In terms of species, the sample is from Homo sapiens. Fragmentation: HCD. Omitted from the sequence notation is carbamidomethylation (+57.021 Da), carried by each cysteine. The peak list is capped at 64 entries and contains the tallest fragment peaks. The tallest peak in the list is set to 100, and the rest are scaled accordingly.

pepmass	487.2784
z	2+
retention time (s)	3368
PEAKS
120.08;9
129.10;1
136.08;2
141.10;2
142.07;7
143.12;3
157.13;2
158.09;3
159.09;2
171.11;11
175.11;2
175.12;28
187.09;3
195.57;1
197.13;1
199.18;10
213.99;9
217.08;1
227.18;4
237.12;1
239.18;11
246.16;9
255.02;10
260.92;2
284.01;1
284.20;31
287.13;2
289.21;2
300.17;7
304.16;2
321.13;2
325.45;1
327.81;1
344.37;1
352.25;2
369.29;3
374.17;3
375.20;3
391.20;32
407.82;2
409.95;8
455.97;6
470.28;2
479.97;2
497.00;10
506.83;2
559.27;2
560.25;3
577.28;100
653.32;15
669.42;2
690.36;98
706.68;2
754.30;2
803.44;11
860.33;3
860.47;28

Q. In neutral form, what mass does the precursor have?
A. M = (m/z − 1.00728) × 2 = 972.542 Da.

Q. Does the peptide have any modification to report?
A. No, none to report.

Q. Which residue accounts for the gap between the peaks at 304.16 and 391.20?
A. The gap equals 87.04 and corresponds to serine (S), which has a residue mass of 87.03.

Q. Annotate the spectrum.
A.
143.12	a2
158.09	y1-NH3
159.09	imm W
171.11	b2
175.12	y1
199.18	internal IL-CO
217.08	internal SE
227.18	internal IL
284.20	b3
287.13	y2-NH3
300.17	internal LW
304.16	y2
374.17	y3-NH3
391.20	y3
470.28	internal GILW
559.27	y4-H2O
560.25	y4-NH3
577.28	y4
690.36	y5
803.44	y6
860.47	y7

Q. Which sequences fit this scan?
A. LGILWSER (secure)

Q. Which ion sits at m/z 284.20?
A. m/z 284.20 represents b3, namely the first 3 residues (LGI), charge 1+.